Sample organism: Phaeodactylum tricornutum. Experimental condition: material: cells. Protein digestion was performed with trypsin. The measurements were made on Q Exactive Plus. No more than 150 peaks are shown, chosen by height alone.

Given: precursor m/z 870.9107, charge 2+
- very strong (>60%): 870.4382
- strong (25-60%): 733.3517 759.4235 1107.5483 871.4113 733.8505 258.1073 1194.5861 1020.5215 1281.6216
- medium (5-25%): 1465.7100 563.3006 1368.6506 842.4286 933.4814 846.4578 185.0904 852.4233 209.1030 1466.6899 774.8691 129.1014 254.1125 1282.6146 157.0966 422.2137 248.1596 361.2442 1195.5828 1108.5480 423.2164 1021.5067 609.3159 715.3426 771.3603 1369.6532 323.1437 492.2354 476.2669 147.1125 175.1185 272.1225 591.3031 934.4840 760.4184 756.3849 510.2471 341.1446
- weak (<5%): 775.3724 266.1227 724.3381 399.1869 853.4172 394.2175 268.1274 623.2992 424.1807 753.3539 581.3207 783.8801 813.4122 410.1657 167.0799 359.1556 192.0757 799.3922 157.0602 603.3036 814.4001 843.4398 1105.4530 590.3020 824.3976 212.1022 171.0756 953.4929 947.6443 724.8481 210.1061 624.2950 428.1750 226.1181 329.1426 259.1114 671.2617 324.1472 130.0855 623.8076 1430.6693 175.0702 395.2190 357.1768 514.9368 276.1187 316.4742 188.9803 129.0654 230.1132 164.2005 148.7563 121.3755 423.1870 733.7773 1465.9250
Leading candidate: SSTPSSSSSSSPVSDLTK - 99%
Modifications: none | Elemental formula: C69H117N19O33 | Calculated monoisotopic mass: 1739.8061 Da | Precursor mass error: +0.4 ppm | Share of listed intensity explained: 56% | Cleavages seen: 15 of 17 | Source protein: Protein-S-isoprenylcysteine O-methyltransferase (PTTT1_LOCUS21258, A0A8J9X3M7) | Residues: 68-85 | Neutral mass: 1739.807 Da | Order not shown by the fragments: P12-V13
Assignments:
ion	m/z
y1-H2O	129.1014
y1-NH3	130.0855
y1	147.1125
b2-H2O	157.0602
int. PS-CO	157.0966
int. PS-H2O	167.0799
b2	175.0702
int. PS	185.0904
y2	248.1596
int. PSS-H2O	254.1125
b3-H2O	258.1073
b3-H2O iso1	259.1114
int. PSS	272.1225
b3	276.1187
int. PSSS	359.1556
y3	361.2442
int. PVSD	399.1869
y4	476.2669
y5	563.3006
y15-H2O++	724.3381
y15++	733.3517
y15++ iso1	733.8505
y7	759.4235
y16-H2O++	774.8691
y16-H2O++ iso1	775.3724
y16++	783.8801
y8	846.4578
y9	933.4814
y9 iso1	934.4840
y10	1020.5215
y11	1107.5483
y11 iso1	1108.5480
y12	1194.5861
y12 iso1	1195.5828
y13	1281.6216
y13 iso1	1282.6146
y14	1368.6506
y14 iso1	1369.6532
y15	1465.7100